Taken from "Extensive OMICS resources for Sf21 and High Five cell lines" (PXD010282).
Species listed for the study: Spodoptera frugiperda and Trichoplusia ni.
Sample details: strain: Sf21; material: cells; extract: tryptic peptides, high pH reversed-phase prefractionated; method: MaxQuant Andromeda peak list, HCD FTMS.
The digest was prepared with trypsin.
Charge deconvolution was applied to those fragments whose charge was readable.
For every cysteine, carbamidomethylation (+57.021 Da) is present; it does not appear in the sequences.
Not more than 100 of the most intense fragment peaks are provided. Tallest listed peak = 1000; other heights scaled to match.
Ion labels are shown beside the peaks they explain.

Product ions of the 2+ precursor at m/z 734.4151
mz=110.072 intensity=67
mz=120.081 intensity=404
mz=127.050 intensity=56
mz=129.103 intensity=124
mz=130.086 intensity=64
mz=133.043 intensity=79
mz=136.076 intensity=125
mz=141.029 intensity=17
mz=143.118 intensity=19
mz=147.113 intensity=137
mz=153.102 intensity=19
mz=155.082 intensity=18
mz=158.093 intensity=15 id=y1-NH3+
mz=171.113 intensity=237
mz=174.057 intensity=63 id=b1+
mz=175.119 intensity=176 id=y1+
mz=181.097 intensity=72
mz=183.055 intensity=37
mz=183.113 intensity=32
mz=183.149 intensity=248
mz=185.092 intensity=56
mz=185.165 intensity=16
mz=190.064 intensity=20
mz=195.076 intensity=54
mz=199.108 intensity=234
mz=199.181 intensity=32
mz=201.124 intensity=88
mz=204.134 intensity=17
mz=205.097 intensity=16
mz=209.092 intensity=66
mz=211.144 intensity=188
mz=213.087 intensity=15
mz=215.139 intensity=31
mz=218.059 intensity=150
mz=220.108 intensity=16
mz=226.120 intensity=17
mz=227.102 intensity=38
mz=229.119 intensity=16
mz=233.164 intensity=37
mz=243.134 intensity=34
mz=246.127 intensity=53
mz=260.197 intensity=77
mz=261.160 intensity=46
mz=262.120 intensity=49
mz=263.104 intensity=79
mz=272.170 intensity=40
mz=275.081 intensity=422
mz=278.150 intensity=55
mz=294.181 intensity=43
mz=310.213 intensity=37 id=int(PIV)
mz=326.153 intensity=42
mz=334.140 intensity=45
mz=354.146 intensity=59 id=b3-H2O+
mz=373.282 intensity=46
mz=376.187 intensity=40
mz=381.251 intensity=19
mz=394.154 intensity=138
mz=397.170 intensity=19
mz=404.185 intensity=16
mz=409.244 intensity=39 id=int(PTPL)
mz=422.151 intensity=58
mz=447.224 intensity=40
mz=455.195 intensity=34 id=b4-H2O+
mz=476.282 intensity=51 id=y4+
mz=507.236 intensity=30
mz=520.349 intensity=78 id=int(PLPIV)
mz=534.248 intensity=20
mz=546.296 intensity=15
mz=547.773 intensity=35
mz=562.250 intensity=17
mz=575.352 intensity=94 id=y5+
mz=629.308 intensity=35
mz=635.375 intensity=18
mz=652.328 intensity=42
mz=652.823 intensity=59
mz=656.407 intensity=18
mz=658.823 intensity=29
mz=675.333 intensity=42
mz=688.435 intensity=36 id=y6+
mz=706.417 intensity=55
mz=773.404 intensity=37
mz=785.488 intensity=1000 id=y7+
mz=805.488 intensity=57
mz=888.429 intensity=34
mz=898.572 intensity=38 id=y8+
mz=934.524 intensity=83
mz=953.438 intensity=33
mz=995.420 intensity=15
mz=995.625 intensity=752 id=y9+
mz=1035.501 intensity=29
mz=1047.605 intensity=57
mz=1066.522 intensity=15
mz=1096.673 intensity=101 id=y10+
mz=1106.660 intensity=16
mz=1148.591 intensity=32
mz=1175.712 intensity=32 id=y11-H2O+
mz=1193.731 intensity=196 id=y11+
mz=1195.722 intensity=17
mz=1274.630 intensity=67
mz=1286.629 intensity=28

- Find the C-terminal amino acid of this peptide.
  That is arginine (R).

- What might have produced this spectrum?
  1. (+42.01)-MTPTPLPIVSITR: 99%